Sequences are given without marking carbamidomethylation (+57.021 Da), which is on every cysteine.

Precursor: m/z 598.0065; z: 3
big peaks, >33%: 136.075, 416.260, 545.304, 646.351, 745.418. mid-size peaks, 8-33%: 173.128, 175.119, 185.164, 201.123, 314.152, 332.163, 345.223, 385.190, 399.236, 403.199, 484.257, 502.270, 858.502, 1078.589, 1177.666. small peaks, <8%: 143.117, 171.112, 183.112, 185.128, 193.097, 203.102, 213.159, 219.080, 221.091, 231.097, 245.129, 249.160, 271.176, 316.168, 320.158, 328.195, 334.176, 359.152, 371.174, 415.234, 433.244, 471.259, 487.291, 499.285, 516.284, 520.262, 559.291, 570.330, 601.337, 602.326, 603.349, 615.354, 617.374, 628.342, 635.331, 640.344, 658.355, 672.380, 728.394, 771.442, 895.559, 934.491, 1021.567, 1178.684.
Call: ISMLAVVGYLVTEAGIR
Estimated confidence: probable, 95%
Modifications: none | Calculated monoisotopic mass: 1790.9964 Da | Mass error: +0.7 ppm | Explained intensity: 87% | Cleavages seen: 13 of 16 | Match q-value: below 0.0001 | Order taken from the database: I1-S2, L4-A5, G15-I16
Identified fragments: {"136.075": "immonium Y", "143.117": "internal AV-CO", "171.112": "internal AV", "173.128": "a_2+", "175.119": "y_1+", "183.112": "b_2-H2O+", "185.128": "internal LA", "185.164": "internal LV-CO", "193.097": "internal GY-CO", "201.123": "b_2+", "203.102": "internal TE-CO", "213.159": "internal LV", "219.080": "internal SM", "221.091": "internal GY", "231.097": "internal TE", "245.129": "internal ML", "271.176": "y_2-NH3+", "314.152": "b_3-H2O+", "316.168": "internal MLA", "320.158": "internal VGY", "328.195": "y_3-NH3+", "332.163": "b_3+", "334.176": "internal GYL", "345.223": "y_3+", "399.236": "y_4-NH3+", "403.199": "internal SMLA", "415.234": "internal MLAV", "416.260": "y_4+", "433.244": "internal VGYL", "516.284": "b_5+", "545.304": "y_5+", "615.354": "b_6+", "628.342": "y_6-H2O+", "646.351": "y_6+", "728.394": "y_7-NH3+", "745.418": "y_7+", "771.442": "b_8+", "858.502": "y_8+", "1021.567": "y_9+", "1078.589": "y_10+", "1177.666": "y_11+"}

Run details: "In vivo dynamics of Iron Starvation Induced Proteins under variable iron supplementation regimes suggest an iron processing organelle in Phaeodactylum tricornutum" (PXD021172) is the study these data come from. The sample material stems from Phaeodactylum tricornutum. Conditions of this sample: material: cells. Digestion enzyme: trypsin. Mass spectrometer used: Q Exactive Plus.